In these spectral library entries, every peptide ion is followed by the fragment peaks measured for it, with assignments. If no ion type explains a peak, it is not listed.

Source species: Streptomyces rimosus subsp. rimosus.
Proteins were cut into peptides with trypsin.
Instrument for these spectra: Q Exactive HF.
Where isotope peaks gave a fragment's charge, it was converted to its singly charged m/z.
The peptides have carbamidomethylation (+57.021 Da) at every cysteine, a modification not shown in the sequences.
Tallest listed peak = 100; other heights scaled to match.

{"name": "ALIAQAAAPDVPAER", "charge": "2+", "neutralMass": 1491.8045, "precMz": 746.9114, "msms": [[143.082,7,"internal AA"],[157.134,14,"a2"],[175.119,24,"y1"],[185.129,38,"b2"],[200.104,13,"internal AQ"],[271.141,13,"internal AQA"],[298.213,30,"b3"],[312.155,6,"internal PDV"],[313.187,10,"internal IAQ"],[342.178,9,"internal AQAA"],[369.251,15,"b4"],[384.223,14,"internal IAQA"],[472.253,33,"y4"],[568.346,9,"b6"],[571.322,79,"y5"],[686.352,5,"y6"],[783.401,100,"y7"],[854.438,49,"y8"],[925.475,86,"y9"],[996.513,61,"y10"],[1107.546,13,"y11-NH3"],[1124.573,27,"y11"],[1195.609,29,"y12"]]}
Certainty: near certain, 99%

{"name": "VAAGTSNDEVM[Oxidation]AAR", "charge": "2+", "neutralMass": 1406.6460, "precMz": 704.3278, "msms": [[104.053,26,"imm(M)"],[143.118,35,"a2"],[171.114,56,"b2"],[175.120,100,"y1"],[246.154,14,"y2"],[382.209,14,"b5-H2O"],[563.293,12,"y5"],[807.379,11,"y7"],[921.402,23,"y8"],[944.432,21,"b10"],[1008.438,26,"y9"],[1237.551,11,"y12"]]}
Certainty: near certain, 99%

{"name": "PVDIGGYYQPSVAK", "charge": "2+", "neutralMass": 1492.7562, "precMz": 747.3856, "msms": [[129.103,12,"y1-H2O"],[130.086,5,"y1-NH3"],[136.076,7,"imm(Y)"],[143.118,3,"internal IG-CO"],[147.113,9,"y1"],[169.134,76,"a2"],[171.113,3,"internal IG"],[185.092,3,"internal PS"],[197.129,28,"b2"],[200.140,3,"y2-H2O"],[201.124,10,"y2-NH3"],[218.150,10,"y2"],[228.135,4,"internal IGG"],[229.118,2,"internal DI"],[240.134,4,"internal SVA-H2O"],[258.145,2,"internal SVA"],[278.114,3,"internal GGY"],[284.161,4,"a3"],[292.130,6,"internal YQ"],[312.156,100,"b3"],[317.219,3,"y3"],[355.198,6,"internal PSVA"],[397.246,16,"a4"],[425.241,7,"b4"],[441.177,3,"internal GGYY"],[501.304,70,"y5"],[611.355,4,"y6-H2O"],[612.338,9,"y6-NH3"],[629.363,3,"y6"],[674.351,3,"a7"],[702.346,5,"b7"],[792.428,11,"y7"],[865.405,2,"b8"],[955.485,6,"y8"],[993.468,6,"b9"],[1012.509,12,"y9"],[1051.514,8,"y10-H2O"],[1069.532,54,"y10"],[1182.616,14,"y11"],[1297.644,36,"y12"],[1396.719,4,"y13"]]}
Certainty: near certain, 99%